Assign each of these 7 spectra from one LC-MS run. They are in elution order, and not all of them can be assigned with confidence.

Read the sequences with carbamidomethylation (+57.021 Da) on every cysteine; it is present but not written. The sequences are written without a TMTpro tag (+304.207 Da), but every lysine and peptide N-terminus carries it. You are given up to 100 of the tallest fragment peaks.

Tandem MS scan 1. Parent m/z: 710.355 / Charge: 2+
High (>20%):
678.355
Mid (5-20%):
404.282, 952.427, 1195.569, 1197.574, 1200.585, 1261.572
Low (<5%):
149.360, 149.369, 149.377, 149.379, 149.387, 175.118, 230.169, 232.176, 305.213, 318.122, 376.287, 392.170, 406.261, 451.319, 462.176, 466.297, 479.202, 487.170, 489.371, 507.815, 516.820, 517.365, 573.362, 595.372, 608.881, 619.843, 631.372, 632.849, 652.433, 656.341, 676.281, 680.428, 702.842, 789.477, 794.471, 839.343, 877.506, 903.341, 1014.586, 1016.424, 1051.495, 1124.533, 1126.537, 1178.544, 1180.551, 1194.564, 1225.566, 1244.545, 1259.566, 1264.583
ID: VIYGGM[Oxidation]SGCR (prob. 0.90)
Chemical formula: C53[13C]7H99N15[15N]2O18S2
Order not fixed by the main ion series: G8-C9
Explained peaks:
| m/z | ion |
|---|---|
| 175.12 | y1 |
| 305.21 | tag ion |
| 318.12 | y2-NH3 |
| 376.29 | a1 |
| 392.17 | y3 |
| 404.28 | b1 |
| 462.18 | y4-NH3 |
| 479.20 | y4 |
| 489.37 | a2 |
| 517.37 | b2 |
| 652.43 | a3 |
| 676.28 | y7-CH4SO |
| 678.36 | precursor-CH4SO²⁺ |
| 680.43 | b3 |
| 794.47 | b5 |
| 839.34 | y8-CH4SO |
| 877.51 | b6-CH4SO |
| 903.34 | y8 |
| 952.43 | y9-CH4SO |
| 1016.42 | y9 |

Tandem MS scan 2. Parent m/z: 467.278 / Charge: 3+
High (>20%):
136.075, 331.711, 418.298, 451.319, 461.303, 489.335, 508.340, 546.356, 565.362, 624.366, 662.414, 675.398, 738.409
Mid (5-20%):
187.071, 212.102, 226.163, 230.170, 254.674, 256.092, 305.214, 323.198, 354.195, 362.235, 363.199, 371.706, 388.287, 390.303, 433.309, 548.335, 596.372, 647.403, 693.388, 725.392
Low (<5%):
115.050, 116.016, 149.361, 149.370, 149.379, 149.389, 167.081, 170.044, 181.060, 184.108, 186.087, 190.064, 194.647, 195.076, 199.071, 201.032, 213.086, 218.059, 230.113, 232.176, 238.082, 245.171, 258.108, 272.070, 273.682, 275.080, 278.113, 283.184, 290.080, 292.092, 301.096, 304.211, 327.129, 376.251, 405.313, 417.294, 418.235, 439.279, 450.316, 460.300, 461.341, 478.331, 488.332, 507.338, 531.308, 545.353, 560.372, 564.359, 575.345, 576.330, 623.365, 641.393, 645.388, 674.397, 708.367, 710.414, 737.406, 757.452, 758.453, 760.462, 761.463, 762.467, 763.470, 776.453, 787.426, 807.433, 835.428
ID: GVYNPNK (prob. 0.98)
Chemical formula: C51[13C]14H104N12[15N]4O17
Order not fixed by the main ion series: none
Explained peaks:
| m/z | ion |
|---|---|
| 136.08 | imm(Y) |
| 184.11 | int(NP-CO) |
| 212.10 | int(NP) |
| 226.16 | y1²⁺ |
| 278.11 | int(YN) |
| 283.18 | y2²⁺ |
| 305.21 | tag ion |
| 323.20 | y3-NH3²⁺ |
| 331.71 | y3²⁺ |
| 362.24 | b1 |
| 433.31 | a2 |
| 451.32 | y1 |
| 461.30 | b2 |
| 548.34 | y2-NH3 |
| 565.36 | y2 |
| 596.37 | a3 |
| 624.37 | b3 |
| 645.39 | y3-NH3 |
| 662.41 | y3 |
| 710.41 | a4 |
| 738.41 | b4 |
| 776.45 | y4 |

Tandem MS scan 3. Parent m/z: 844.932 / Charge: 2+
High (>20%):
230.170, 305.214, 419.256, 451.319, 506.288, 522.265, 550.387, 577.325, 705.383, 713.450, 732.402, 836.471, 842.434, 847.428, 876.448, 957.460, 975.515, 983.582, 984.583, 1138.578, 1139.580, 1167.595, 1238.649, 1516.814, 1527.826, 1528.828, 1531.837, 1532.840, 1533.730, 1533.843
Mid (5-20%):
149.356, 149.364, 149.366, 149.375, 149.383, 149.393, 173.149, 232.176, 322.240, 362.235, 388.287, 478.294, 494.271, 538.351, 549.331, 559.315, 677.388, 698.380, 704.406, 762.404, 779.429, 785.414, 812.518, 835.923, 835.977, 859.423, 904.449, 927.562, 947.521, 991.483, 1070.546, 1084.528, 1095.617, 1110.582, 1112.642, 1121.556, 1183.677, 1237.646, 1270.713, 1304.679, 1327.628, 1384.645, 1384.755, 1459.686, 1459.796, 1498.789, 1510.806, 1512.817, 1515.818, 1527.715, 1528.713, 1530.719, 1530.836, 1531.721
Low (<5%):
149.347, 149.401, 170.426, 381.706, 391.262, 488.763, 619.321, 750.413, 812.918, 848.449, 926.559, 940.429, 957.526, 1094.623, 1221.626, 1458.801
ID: GCPLN[Deamidated]GSCSK (prob. 0.99)
Chemical formula: C57[13C]14H119N15[15N]4O23S2
Order not fixed by the main ion series: none
Explained peaks:
| m/z | ion |
|---|---|
| 305.21 | tag ion |
| 362.24 | b1 |
| 451.32 | y1 |
| 494.27 | a2 |
| 522.27 | b2 |
| 538.35 | y2 |
| 619.32 | b3 |
| 698.38 | y3 |
| 704.41 | a4 |
| 732.40 | b4 |
| 785.41 | y4 |
| 835.92 | precursor-H2O²⁺ |
| 842.43 | y5 |
| 847.43 | b5 |
| 904.45 | b6 |
| 940.43 | y6-NH3 |
| 957.46 | y6 |
| 991.48 | b7 |
| 1070.55 | y7 |
| 1167.60 | y8 |
| 1327.63 | y9 |

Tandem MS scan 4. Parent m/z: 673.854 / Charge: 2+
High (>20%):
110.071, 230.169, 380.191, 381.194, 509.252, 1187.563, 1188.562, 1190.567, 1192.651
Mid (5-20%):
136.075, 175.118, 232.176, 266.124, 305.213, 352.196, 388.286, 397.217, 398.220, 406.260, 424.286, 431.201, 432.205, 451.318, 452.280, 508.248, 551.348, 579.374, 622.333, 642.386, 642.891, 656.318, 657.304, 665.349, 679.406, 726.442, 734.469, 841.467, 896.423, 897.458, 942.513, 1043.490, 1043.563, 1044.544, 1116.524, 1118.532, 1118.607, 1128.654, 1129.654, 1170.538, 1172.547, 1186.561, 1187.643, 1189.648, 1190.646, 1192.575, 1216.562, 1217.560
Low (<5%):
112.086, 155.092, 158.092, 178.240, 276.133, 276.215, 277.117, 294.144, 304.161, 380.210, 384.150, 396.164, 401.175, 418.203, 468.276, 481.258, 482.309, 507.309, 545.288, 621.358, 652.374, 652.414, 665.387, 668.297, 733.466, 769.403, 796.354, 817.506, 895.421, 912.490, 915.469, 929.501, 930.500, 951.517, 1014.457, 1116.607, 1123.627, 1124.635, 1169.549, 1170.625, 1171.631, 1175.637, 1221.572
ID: FVQYSNER (prob. 0.75)
Explained peaks:
| m/z | ion |
|---|---|
| 112.09 | imm(R-NH3) |
| 136.08 | imm(Y) |
| 158.09 | y1-NH3 |
| 175.12 | y1 |
| 304.16 | y2 |
| 305.21 | tag ion |
| 401.18 | y3-NH3 |
| 418.20 | y3 |
| 424.29 | a1 |
| 452.28 | b1 |
| 551.35 | b2 |
| 668.30 | y5 |
| 679.41 | b3 |
| 796.35 | y6 |
| 895.42 | y7 |
| 929.50 | b5 |

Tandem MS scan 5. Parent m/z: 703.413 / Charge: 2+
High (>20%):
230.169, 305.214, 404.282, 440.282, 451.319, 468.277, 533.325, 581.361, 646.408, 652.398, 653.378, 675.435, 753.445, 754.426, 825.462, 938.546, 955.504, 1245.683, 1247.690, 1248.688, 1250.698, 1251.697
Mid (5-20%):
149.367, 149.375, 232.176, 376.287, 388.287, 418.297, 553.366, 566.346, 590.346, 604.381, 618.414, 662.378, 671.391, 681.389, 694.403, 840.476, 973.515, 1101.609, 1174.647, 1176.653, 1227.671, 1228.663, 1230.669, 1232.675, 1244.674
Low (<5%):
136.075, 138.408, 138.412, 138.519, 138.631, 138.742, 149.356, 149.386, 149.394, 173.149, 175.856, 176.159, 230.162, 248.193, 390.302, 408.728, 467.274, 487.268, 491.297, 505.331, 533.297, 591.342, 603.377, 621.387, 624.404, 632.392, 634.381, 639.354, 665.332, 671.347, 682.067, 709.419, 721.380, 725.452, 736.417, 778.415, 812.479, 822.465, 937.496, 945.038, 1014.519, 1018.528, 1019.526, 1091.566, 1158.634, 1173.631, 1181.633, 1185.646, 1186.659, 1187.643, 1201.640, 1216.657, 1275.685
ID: YLATSDK (prob. 0.99)
Chemical formula: C51[13C]14H106N10[15N]4O19
Order not fixed by the main ion series: none
Explained peaks:
| m/z | ion |
|---|---|
| 136.08 | imm(Y) |
| 305.21 | tag ion |
| 440.28 | a1 |
| 451.32 | y1 |
| 468.28 | b1 |
| 553.37 | a2 |
| 566.35 | y2 |
| 581.36 | b2 |
| 624.40 | a3 |
| 634.38 | b3-H2O |
| 652.40 | b3 |
| 653.38 | y3 |
| 694.40 | precursor-H2O²⁺ |
| 725.45 | a4 |
| 736.42 | y4-H2O |
| 753.45 | b4 |
| 754.43 | y4 |
| 812.48 | a5 |
| 822.47 | b5-H2O |
| 825.46 | y5 |
| 840.48 | b5 |
| 937.50 | b6-H2O |
| 938.55 | y6 |
| 955.50 | b6 |

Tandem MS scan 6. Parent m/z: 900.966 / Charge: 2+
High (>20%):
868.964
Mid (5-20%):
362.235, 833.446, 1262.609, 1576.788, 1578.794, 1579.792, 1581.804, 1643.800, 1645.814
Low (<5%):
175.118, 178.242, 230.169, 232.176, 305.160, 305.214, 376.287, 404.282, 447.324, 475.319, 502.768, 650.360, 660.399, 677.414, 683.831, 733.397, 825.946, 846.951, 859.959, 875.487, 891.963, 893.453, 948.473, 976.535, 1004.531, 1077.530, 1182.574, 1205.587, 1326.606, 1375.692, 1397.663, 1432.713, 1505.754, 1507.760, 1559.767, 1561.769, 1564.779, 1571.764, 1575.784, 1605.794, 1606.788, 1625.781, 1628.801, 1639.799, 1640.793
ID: GIGQSQEM[Oxidation]NTLFR (prob. 0.90)
Chemical formula: C70[13C]7H126N20[15N]2O25S
Order not fixed by the main ion series: G3-Q4, S5-Q6, N9-F12
Explained peaks:
| m/z | ion |
|---|---|
| 175.12 | y1 |
| 305.16 | y2-NH3 |
| 305.21 | tag ion |
| 362.24 | b1 |
| 447.32 | a2 |
| 475.32 | b2 |
| 650.36 | y5 |
| 660.40 | b4 |
| 733.40 | y6-CH4SO |
| 868.96 | precursor-CH4SO²⁺ |
| 875.49 | b6 |
| 891.96 | precursor-H2O²⁺ |
| 976.54 | a7 |
| 1004.53 | b7 |
| 1077.53 | y9-CH4SO |
| 1205.59 | y10-CH4SO |
| 1262.61 | y11-CH4SO |
| 1326.61 | y11 |
| 1375.69 | y12-CH4SO |

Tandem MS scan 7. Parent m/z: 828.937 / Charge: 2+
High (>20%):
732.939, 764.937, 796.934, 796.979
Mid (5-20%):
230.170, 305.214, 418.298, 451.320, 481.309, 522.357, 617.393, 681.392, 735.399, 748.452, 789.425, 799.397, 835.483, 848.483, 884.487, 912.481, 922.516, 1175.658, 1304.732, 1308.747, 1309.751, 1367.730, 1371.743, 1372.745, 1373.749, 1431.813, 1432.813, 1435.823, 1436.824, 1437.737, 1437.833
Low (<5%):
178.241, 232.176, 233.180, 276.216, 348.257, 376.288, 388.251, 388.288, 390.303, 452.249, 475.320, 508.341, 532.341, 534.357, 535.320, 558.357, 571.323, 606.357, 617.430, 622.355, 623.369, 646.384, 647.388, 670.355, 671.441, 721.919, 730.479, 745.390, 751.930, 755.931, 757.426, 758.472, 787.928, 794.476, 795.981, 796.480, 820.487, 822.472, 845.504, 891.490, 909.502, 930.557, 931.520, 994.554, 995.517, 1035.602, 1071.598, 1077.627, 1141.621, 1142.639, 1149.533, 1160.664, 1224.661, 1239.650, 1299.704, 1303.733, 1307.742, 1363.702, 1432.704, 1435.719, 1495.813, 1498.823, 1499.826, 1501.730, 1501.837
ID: M[Oxidation]FAEIM[Dioxidation]MK (prob. 0.25) or M[Oxidation]FAEIMM[Dioxidation]K (prob. 0.15)
The peaks do not settle the modification site.
Explained peaks for the first candidate:
| m/z | ion |
|---|---|
| 305.21 | tag ion |
| 451.32 | y1 |
| 452.25 | b1 |
| 535.32 | b2-CH4SO |
| 571.32 | a2 |
| 606.36 | b3-CH4SO |
| 670.36 | b3 |
| 735.40 | b4-CH4SO |
| 745.39 | y3 |
| 796.93 | precursor-CH4SO²⁺ |
| 799.40 | b4 |
| 848.48 | b5-CH4SO |
| 884.49 | a5 |
| 912.48 | b5 |

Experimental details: Species of origin: Homo sapiens. Sample details: strain: GSC456; material: glioblastoma stem cells; health: glioblastoma; fraction: 04. The proteins were cleaved with trypsin. Precursors were fragmented using HCD; instrument: Orbitrap Fusion Lumos.